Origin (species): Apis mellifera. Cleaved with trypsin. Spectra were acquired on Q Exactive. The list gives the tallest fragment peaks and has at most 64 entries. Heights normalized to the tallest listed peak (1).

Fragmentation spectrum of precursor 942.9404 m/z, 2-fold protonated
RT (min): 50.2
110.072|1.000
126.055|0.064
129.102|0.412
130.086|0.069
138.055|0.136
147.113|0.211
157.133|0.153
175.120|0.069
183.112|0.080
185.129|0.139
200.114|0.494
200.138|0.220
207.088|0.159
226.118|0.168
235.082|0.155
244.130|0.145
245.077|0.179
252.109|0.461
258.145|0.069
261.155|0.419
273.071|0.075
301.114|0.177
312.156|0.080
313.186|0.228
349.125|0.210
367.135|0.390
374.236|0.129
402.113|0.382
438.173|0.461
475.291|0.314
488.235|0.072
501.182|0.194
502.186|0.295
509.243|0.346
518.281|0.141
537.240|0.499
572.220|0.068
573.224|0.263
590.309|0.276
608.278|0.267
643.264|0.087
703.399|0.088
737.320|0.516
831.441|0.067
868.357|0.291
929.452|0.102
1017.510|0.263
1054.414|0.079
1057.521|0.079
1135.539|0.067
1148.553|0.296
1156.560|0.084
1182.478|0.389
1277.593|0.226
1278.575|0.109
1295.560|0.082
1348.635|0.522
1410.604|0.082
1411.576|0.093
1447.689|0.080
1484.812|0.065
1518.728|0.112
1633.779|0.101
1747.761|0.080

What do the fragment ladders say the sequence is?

The precursor appears at m/z 942.9404 with charge 2+; its neutral mass is 1883.866 Da.

Series: y; read from: C-terminus; start: water plus a proton (19.018):
y1 147.113: +128.095 = K
y2 261.155: +114.042 = N
y3 374.236: +113.081 = L/I
y4 475.291: +101.055 = T
y5 590.309: +115.018 = D
y6 703.399: +113.090 = L/I
y7 831.441: +128.042 = Q
y? 1017.510: +186.069 = a gap that fits W, or A + D, or E + G (order open)
y? 1148.553: +131.043 = M
y? 1277.593: +129.040 = E
y? 1348.635: +71.042 = A
y? 1447.689: +99.054 = V
y? 1518.728: +71.039 = A
Remaining mass between the last y ion and MH+: 366.15 = a stretch that the mass alone does not identify

Starting from a proton (1.007), the b series reads from the N-terminus:
b2 252.109: +251.102 = a gap that fits H + N (order open)
b3 367.135: +115.026 = D
b4 438.173: +71.038 = A
b5 537.240: +99.067 = V
b6 608.278: +71.038 = A
b7 737.320: +129.042 = E
b8 868.357: +131.037 = M
b10 1054.414: +186.057 = a gap that fits A + D, or E + G (order open)
b11 1182.478: +128.064 = Q
b12 1295.560: +113.082 = L/I
b13 1410.604: +115.044 = D

Result: [251.102 Da]DAVAEM[186.057 Da]QLDTLNK, incomplete where a mass is shown. L = Leu or Ile.

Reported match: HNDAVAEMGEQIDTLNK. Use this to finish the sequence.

251.102 = HN (calculated 251.102)
186.057 = GE (calculated 186.064)
The peptide's calculated mass is 1883.868 Da.

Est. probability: 99%
Ions assigned: 110.07 [imm H]; 129.10 [y1-H2O]; 130.09 [y1-NH3]; 147.11 [y1]; 235.08 [b2-NH3]; 244.13 [y2-NH3]; 252.11 [b2]; 261.16 [y2]; 301.11 [int. NDA]; 349.13 [b3-H2O]; 367.14 [b3]; 374.24 [y3]; 438.17 [b4]; 475.29 [y4]; 509.24 [a5]; 537.24 [b5]; 590.31 [y5]; 608.28 [b6]; 703.40 [y6]; 737.32 [b7]; 831.44 [y7]; 868.36 [b8]; 1017.51 [y9]; 1054.41 [b10]; 1148.55 [y10]; 1182.48 [b11]; 1277.59 [y11]; 1295.56 [b12]; 1348.64 [y12]; 1410.60 [b13]; 1447.69 [y13]; 1518.73 [y14]; 1633.78 [y15]